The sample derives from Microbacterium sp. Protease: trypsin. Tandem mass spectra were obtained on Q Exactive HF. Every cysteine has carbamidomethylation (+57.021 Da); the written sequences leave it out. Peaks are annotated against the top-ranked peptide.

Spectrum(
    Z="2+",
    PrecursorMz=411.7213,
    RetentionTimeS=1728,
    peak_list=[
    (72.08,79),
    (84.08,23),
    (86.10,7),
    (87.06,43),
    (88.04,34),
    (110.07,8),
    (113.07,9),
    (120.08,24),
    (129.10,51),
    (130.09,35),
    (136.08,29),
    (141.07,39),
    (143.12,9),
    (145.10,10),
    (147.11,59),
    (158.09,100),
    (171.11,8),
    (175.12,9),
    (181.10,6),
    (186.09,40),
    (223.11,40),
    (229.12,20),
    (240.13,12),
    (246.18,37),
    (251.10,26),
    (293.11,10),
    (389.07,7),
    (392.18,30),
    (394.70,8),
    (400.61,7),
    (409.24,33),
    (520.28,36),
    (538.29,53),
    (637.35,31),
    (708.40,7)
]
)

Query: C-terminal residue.
K (lysine).

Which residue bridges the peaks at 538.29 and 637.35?
Spacing 99.06 -> valine (V), residue mass 99.07.

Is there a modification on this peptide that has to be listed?
The answer is no.

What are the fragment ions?
a2	158.09
imm V	72.08
y1	147.11
y4	538.29
y1-H2O	129.10
a1	87.06
b2	186.09
y2	246.18
y4-H2O	520.28
y1-NH3	130.09
y3	409.24
y5	637.35
internal-VEY	392.18
imm Y	136.08
imm K-NH3	84.08
internal-VE	229.12
internal-EY	293.11
internal-AV-CO	143.12
internal-AV	171.11

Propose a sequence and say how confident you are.
NAVEYVK
Probability correct: 99%
Alternatives: none

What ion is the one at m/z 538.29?
m/z 538.29 is identified as y4, representing the last 4 residues (EYVK), charge 1+.

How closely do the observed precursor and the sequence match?
Computed m/z 411.7214, giving -0.3 ppm error.

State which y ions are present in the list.
y1, y2, y3, y4 and y5.

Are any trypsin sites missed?
Missed cleavages: none.